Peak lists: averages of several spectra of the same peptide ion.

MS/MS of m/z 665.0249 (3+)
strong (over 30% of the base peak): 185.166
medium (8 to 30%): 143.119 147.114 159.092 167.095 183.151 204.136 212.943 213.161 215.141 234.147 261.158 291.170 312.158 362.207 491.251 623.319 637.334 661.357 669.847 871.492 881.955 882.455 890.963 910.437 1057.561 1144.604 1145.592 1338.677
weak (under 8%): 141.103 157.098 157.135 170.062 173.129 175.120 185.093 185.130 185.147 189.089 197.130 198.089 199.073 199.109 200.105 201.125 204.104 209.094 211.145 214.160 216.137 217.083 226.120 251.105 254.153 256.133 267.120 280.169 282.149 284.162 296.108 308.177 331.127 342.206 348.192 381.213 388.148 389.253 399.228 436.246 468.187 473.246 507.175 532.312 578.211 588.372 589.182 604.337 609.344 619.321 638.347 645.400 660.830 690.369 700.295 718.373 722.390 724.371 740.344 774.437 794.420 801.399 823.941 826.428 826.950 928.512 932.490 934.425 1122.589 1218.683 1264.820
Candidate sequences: {"VIESLIH(+57.02)SGEPLGLEAGSK": "98%"}
Formula: C87H145N23O30; Share of listed intensity explained: 51%; Cleavages seen: 14 of 18; From protein: Biosynthetic arginine decarboxylase (speA, P21170); Organism: Escherichia coli
Explained peaks:
  147.114 y1
  173.129 internal SL-CO
  183.151 internal PL-CO
  185.166 a2
  189.089 internal ES-CO
  199.073 internal ES-H2O
  201.125 internal SL
  211.145 internal PL
  213.161 b2
  216.137 y2-H2O
  217.083 internal ES
  234.147 y2
  291.170 y3
  308.177 internal IH(+57.02)
  342.206 b3
  362.207 y4
  468.187 internal H(+57.02)SGE
  473.246 y5-H2O
  491.251 y5
  604.337 y6
  660.830 y13-H2O^2+
  661.357 y7
  669.847 y13^2+
  774.437 y8
  871.492 y9
  881.955 y17-H2O^2+
  882.455 y17-NH3^2+
  890.963 y17^2+
  1057.561 y11
  1122.589 b10
  1144.604 y12
  1145.592 y12 isotope
  1338.677 y13

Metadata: This sample is of Escherichia coli origin. The data were collected using HCD fragmentation.